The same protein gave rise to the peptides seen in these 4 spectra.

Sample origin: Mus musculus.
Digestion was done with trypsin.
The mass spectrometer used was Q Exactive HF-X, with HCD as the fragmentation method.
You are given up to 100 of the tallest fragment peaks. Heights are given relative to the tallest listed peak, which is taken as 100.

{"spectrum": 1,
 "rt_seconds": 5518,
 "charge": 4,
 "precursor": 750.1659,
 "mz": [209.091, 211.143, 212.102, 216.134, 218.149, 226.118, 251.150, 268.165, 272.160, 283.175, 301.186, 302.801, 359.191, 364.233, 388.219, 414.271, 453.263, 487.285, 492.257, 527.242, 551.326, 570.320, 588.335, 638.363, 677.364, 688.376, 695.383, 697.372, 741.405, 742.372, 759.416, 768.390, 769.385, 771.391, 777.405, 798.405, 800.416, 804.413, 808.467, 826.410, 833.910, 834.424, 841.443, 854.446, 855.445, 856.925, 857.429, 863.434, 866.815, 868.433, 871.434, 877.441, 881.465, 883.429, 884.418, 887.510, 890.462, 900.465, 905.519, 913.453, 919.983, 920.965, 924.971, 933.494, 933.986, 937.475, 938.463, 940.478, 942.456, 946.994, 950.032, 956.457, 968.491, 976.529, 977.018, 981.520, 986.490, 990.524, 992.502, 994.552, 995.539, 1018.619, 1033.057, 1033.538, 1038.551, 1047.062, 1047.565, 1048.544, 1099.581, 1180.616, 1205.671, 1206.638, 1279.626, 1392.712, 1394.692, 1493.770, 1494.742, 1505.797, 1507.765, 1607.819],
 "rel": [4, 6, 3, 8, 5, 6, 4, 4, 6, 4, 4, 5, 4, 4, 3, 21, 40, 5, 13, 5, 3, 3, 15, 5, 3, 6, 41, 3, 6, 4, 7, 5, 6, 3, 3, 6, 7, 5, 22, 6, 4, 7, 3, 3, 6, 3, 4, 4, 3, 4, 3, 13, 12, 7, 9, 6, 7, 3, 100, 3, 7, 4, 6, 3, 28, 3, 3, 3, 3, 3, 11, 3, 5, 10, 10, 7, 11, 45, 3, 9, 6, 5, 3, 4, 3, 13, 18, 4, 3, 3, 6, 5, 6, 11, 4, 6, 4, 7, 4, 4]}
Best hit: SLASKTPDWLGYMRFLIIPLGSHPVAK
P(correct): 99%
Matched peaks: {"211.143": "internal IP", "216.134": "internal SK", "218.149": "y2", "268.165": "internal PLG", "272.160": "b3", "359.191": "b4", "388.219": "internal ASKT", "414.271": "y4", "453.263": "y9(2+)", "487.285": "b5", "492.257": "internal PLGSH", "551.326": "y5", "570.320": "b6-18", "588.335": "b6", "638.363": "y6", "677.364": "y7-18", "695.383": "y7", "800.416": "b8", "808.467": "y8", "868.433": "b15-18(2+)", "877.441": "b15(2+)", "887.510": "y9-18", "905.519": "y9", "924.971": "b16-18(2+)", "933.986": "b16(2+)", "950.032": "y17(2+)", "968.491": "b9-18", "981.520": "b17-18(2+)", "986.490": "b9", "990.524": "b17(2+)", "1018.619": "y10", "1038.551": "b18-17(2+)", "1047.062": "b18(2+)", "1047.565": "b18(2+) isotope", "1099.581": "b10", "1205.671": "y21(2+)"}

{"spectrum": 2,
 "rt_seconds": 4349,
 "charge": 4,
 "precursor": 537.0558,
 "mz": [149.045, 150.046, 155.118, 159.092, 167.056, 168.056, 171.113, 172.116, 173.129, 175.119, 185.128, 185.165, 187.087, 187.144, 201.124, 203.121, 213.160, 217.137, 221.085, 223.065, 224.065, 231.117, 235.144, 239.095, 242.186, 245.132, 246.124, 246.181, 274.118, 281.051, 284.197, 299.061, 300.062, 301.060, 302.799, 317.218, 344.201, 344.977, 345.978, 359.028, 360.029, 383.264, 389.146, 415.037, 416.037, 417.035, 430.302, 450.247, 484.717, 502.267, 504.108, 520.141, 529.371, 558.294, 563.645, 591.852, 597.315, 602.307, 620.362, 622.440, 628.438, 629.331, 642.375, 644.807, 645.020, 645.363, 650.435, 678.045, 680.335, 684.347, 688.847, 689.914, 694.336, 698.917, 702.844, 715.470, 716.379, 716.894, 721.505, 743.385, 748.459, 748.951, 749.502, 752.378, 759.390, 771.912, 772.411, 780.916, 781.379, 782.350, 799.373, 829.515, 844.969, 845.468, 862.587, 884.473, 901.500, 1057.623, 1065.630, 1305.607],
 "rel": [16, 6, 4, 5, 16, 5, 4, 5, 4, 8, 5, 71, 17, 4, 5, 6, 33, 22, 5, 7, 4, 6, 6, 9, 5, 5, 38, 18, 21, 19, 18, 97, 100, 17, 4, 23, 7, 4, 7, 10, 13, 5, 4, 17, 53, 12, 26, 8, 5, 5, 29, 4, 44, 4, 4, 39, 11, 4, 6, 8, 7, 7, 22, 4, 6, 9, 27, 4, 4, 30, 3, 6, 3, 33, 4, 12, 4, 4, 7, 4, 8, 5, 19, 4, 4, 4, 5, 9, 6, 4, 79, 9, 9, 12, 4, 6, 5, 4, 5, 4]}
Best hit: LVMLKEMDKDLNSVVIAVK
P(correct): 99%
Matched peaks: {"185.165": "a2", "213.160": "b2", "246.181": "y2", "284.197": "internal VIA", "317.218": "y3", "344.201": "b3", "383.264": "internal VVIA", "430.302": "y4", "502.267": "internal MLKE", "529.371": "y5", "563.645": "y15(3+)", "602.307": "b10(2+)", "628.438": "y6", "645.020": "y17(3+)", "678.045": "y18(3+)", "715.470": "y7", "759.390": "b13(2+)", "771.912": "y14-18(2+)", "772.411": "y14-17(2+)", "780.916": "y14(2+)", "829.515": "y8", "844.969": "y15(2+)", "845.468": "b7", "901.500": "y16(2+)", "1057.623": "y10"}
Likely co-fragmented peptide: SWDSFFQR (2+), giving y1 175.119, b2 274.118, b3 389.146, y3 450.247, y4 597.315, y5 684.347, y6 799.373

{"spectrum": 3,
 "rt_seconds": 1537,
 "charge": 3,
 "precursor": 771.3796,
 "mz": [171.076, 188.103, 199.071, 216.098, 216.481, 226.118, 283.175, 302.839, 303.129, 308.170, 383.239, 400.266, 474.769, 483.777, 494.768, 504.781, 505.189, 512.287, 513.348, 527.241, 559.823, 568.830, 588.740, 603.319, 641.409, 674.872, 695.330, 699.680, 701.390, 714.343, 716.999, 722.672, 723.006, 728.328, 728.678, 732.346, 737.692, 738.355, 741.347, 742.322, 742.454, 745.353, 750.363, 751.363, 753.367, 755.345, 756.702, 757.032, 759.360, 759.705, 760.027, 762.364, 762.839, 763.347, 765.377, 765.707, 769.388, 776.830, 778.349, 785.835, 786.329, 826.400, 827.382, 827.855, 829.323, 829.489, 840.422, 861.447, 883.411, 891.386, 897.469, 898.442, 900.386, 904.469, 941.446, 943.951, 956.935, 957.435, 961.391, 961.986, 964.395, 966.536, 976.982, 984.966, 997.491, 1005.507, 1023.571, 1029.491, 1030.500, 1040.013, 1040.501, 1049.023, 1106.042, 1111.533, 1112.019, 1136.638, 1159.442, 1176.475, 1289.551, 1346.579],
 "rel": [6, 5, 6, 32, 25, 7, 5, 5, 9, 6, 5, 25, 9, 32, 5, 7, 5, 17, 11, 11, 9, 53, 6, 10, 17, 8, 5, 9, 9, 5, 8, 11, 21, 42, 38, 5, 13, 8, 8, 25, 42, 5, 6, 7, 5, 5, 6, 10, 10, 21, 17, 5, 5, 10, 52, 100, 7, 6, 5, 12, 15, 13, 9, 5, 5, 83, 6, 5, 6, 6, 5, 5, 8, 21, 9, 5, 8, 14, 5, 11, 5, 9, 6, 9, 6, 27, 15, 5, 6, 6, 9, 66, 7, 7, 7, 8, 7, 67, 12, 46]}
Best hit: TNSSDSERSPDLGHSTQIPRK
P(correct): 99%
Matched peaks: {"188.103": "a2", "199.071": "b2-17", "216.098": "b2", "303.129": "b3", "308.170": "internal LGH", "383.239": "y3-17", "400.266": "y3", "474.769": "y8-18(2+)", "483.777": "y8(2+)", "505.189": "b5", "512.287": "y9(2+)", "513.348": "y4", "559.823": "y10-18(2+)", "568.830": "y10(2+)", "588.740": "b11(2+)", "641.409": "y5", "674.872": "y12(2+)", "699.680": "y19(3+)", "737.692": "y20(3+)", "742.322": "b14(2+)", "742.454": "y6", "765.377": "precursor-18(3+)", "765.707": "precursor-17(3+)", "776.830": "b15-18(2+)", "785.835": "b15(2+)", "786.329": "b15(2+) isotope", "827.855": "b16-17(2+)", "829.489": "y7", "891.386": "b17-18(2+)", "900.386": "b17(2+)", "904.469": "y16(2+)", "956.935": "b18(2+)", "957.435": "b18(2+) isotope", "961.986": "y17(2+)", "964.395": "b9", "966.536": "y8", "1005.507": "y18(2+)", "1023.571": "y9", "1040.013": "y19-18(2+)", "1040.501": "y19-17(2+)", "1049.023": "y19(2+)", "1106.042": "y20(2+)", "1159.442": "b11-17", "1176.475": "b11", "1289.551": "b12", "1346.579": "b13"}

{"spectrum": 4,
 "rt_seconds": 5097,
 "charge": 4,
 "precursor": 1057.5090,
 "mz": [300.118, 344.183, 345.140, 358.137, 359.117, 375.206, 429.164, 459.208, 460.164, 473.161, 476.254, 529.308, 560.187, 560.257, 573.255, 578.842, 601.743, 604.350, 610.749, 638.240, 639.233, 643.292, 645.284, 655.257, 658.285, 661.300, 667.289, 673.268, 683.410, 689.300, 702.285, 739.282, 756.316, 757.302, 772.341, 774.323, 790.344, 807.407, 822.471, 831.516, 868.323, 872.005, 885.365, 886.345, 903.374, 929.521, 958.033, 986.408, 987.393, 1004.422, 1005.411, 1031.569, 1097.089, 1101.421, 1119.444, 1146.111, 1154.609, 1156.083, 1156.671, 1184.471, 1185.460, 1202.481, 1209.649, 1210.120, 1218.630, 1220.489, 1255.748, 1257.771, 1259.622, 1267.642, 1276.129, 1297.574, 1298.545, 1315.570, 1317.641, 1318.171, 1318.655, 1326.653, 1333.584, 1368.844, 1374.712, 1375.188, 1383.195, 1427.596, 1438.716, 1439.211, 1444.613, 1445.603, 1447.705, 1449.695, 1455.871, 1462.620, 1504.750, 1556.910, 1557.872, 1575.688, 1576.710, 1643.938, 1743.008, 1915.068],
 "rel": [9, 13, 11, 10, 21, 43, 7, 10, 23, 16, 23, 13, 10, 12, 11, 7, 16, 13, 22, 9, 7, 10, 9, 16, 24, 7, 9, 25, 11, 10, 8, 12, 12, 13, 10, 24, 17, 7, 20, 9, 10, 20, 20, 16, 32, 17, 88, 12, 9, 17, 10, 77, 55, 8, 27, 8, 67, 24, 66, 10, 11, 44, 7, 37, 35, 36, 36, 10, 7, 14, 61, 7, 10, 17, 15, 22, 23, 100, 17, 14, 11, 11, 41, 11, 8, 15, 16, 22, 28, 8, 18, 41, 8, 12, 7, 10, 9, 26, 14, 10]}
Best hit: NQDDSLTETDTLEITDQDMFGDVSTSLVVPEKVKTPMK
P(correct): 99%
Matched peaks: {"344.183": "internal LTE", "345.140": "internal TDQ", "358.137": "b3", "359.117": "internal QDD", "375.206": "y3", "459.208": "internal DTLE", "460.164": "internal TDQD", "473.161": "b4", "476.254": "y4", "529.308": "y9(2+)", "560.187": "b5", "578.842": "y10(2+)", "604.350": "y5", "645.284": "a6", "655.257": "b6-18", "673.268": "b6", "683.410": "internal PEKVKT", "756.316": "b7-18", "757.302": "b7-17", "774.323": "b7", "822.471": "y15(2+)", "831.516": "y7", "872.005": "y16(2+)", "885.365": "b8-18", "886.345": "b8-17", "903.374": "b8", "929.521": "y17(2+)", "958.033": "y18(2+)", "986.408": "b9-18", "987.393": "b9-17", "1004.422": "b9", "1031.569": "y19(2+)", "1097.089": "y20(2+)", "1101.421": "b10-18", "1119.444": "b10", "1154.609": "y21(2+)", "1156.671": "y10", "1202.481": "b11-18", "1210.120": "y22-17(2+)", "1218.630": "y22(2+)", "1220.489": "b11", "1255.748": "y11", "1267.642": "y23-17(2+)", "1276.129": "y23(2+)", "1315.570": "b12-18", "1317.641": "y24-18(2+)", "1318.171": "y24-17(2+)", "1326.653": "y24(2+)", "1333.584": "b12", "1368.844": "y12", "1374.712": "y25-17(2+)", "1383.195": "y25(2+)", "1438.716": "y26-18(2+)", "1439.211": "y26-17(2+)", "1444.613": "b13-18", "1445.603": "b13-17", "1447.705": "y26(2+)", "1455.871": "y13", "1462.620": "b13", "1556.910": "y14", "1575.688": "b14", "1643.938": "y15", "1743.008": "y16", "1915.068": "y18"}

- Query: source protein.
  Phosphofurin acidic cluster sorting protein 1 (Pacs1, Q8K212).

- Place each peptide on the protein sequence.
  LVMLKEMDKDLNSVVIAVK (126-144), NQDDSLTETDTLEITDQDMFGDVSTSLVVPEKVKTPMK (445-482), TNSSDSERSPDLGHSTQIPRK (524-544), SLASKTPDWLGYMRFLIIPLGSHPVAK (643-669).

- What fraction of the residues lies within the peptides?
  Together they cover 105 out of 961 residues (11%).